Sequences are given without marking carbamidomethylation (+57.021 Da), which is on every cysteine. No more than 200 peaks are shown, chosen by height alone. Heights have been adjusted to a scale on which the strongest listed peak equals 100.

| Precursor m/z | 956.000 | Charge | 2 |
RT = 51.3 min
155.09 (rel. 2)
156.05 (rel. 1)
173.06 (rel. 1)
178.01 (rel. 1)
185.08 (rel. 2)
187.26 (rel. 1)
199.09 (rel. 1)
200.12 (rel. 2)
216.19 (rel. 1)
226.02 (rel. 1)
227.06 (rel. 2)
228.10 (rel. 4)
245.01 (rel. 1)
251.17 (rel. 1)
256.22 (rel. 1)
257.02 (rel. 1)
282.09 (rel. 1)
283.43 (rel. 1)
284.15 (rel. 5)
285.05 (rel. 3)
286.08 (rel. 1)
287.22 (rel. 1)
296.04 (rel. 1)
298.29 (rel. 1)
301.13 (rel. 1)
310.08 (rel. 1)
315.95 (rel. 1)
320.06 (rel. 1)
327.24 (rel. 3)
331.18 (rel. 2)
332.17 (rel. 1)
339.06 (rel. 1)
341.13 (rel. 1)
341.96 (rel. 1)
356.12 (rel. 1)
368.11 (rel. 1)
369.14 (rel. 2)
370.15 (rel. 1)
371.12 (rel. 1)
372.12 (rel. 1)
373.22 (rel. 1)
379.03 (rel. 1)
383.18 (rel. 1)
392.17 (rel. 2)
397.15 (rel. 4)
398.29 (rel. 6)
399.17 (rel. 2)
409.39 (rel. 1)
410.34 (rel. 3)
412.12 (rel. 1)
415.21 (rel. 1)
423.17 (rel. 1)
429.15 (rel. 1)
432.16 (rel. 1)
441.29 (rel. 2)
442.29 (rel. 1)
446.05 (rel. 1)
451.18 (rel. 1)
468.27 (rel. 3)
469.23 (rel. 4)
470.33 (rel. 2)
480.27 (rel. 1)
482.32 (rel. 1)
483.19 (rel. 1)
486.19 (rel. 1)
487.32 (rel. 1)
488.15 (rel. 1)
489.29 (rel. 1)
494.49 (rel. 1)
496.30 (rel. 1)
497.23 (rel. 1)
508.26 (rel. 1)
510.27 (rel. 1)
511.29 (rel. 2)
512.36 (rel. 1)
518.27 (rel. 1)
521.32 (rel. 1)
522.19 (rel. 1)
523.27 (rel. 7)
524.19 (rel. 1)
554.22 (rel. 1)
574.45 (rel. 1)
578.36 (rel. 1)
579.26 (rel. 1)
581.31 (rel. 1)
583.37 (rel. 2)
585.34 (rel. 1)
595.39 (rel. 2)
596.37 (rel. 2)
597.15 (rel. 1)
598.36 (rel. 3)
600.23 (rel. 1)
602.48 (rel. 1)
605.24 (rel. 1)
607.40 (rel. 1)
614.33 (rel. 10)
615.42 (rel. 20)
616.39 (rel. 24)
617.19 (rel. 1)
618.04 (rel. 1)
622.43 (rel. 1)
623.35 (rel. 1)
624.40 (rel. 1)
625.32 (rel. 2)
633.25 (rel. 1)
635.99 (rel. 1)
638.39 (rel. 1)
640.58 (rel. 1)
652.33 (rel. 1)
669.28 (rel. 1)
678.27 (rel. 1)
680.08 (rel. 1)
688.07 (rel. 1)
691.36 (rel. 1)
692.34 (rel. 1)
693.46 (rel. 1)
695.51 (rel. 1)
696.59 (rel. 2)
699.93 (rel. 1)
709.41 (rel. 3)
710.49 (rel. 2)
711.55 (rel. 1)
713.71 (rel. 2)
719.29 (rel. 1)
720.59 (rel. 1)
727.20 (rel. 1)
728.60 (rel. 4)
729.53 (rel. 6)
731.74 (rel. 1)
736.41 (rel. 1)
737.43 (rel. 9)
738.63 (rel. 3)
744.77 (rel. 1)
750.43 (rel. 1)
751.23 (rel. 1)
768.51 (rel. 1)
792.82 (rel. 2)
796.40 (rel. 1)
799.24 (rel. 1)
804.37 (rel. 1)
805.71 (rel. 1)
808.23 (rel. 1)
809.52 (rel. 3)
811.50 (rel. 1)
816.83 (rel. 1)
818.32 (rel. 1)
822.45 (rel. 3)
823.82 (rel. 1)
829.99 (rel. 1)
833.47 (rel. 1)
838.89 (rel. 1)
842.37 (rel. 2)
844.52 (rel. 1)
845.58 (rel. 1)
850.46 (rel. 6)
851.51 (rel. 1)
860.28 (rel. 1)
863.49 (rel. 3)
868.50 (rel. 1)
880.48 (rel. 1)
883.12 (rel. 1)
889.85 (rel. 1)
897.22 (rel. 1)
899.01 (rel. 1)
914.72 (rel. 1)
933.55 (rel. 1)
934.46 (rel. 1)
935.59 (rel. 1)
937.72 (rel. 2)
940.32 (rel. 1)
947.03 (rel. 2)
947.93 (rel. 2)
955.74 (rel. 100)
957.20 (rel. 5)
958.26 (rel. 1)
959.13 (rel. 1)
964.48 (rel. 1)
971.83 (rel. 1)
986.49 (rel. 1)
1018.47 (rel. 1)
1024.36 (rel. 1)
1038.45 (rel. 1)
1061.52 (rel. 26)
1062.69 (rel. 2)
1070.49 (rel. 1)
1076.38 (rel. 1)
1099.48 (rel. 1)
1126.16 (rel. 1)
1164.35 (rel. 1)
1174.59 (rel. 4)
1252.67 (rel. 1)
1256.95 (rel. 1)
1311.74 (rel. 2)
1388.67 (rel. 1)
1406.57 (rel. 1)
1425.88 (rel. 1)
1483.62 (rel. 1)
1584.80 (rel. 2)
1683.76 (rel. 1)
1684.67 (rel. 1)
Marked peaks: y1 +R(+10.01) (185.08), y4 +LPQ (523.27), y5 +D (638.39), y7 +PQ (863.49), y8 +T (964.48), y9 +P (1061.52), y10 +I (1174.59), y11 +H (1311.74), y14 +TGD (1584.80), b2 +NL (228.10), b3 +V (327.24), b6 +TGD (600.23), b7 +H (737.43), b8 +I (850.46), b13 (1388.67), b5-NH3 (468.27), b6-NH3 (583.37), b7-H2O (719.29), a2 (200.12), a7 (709.41), a8 (822.45), p-H2O²⁺ (947.03), y4 13C (524.19), b8 13C (851.51), y9 13C (1062.69)
Call: NLVTGDHIPTPQDLPQR(+10.01) [secure]
Chemical formula: C76[13C]6H133N21[15N]4O27
Theoretical neutral mass: 1909.9885 Da
Share of listed intensity explained: 21%
From protein: Alpha-endosulfine (ENSA, O43768)
Measured neutral mass: 1909.985 Da

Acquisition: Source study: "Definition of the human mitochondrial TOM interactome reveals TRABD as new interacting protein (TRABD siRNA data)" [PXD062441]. The origin of the sample is Homo sapiens. Recorded for this sample: strain: HEK293 Flp-In T-REx; material: whole cell lysate; medium: SILAC DMEM high glucose with 10% dialyzed FBS; time: 72 h after siRNA transfection; silac mix: TRABD siRNA versus non-targeting siRNA. The digesting enzyme was trypsin. The instrument in this experiment was Orbitrap Ascend; ions were fragmented by HCD. Fragment masses are of low resolution, good to about 0.5 m/z.